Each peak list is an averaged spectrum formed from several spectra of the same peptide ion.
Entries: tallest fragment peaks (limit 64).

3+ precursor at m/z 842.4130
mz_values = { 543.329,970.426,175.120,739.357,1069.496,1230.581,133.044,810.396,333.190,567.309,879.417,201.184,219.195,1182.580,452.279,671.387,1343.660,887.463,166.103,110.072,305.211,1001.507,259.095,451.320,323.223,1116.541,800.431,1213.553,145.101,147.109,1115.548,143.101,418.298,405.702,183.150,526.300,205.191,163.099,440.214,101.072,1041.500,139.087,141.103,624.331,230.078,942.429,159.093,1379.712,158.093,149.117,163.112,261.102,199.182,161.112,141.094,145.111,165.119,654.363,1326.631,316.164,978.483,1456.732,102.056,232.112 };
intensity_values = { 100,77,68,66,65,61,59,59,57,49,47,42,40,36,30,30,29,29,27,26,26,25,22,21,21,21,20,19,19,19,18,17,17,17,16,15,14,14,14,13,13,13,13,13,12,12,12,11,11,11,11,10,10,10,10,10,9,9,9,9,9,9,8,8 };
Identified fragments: 175.120 (y1 +R); 333.190 (y3 +GT); 543.329 (y5 +PI); 671.387 (y6 +Q); 800.431 (y7 +E); 887.463 (y8 +S); 1001.507 (y9 +N); 1116.541 (y10 +N(deam)); 1230.581 (y11 +N); 1343.660 (y12 +L); 1456.732 (y13 +L); 452.279 (b1 +(itraq8)-F); 567.309 (b2 +D); 624.331 (b3 +G); 739.357 (b4 +N(deam)); 810.396 (b5 +A); 970.426 (b6 +C(cam)); 1069.496 (b7 +V); 1182.580 (b8 +L); 158.093 (y1-NH3); 316.164 (y3-NH3); 526.300 (y5-NH3); 654.363 (y6-NH3); 1213.553 (y11-NH3); 1326.631 (y12-NH3); 942.429 (a6); 1041.500 (a7); 230.078 (internal-NN(deam)); 101.072 (Q immonium); 102.056 (E immonium); 133.044 (C(cam) immonium); 305.211 (tag ion)
Candidate sequences: {"(itraq8)-FDGN(deam)AC(cam)VLLNN(deam)NSEQPIGTR": "55%", "(itraq8)-FDGN(deam)AC(cam)VLLN(deam)NNSEQPIGTR": "40%"}
Positional isomers that this scan does not fully resolve.
Protein's organism: Escherichia coli

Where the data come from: Taxon: Escherichia coli. Ion dissociation was performed by HCD.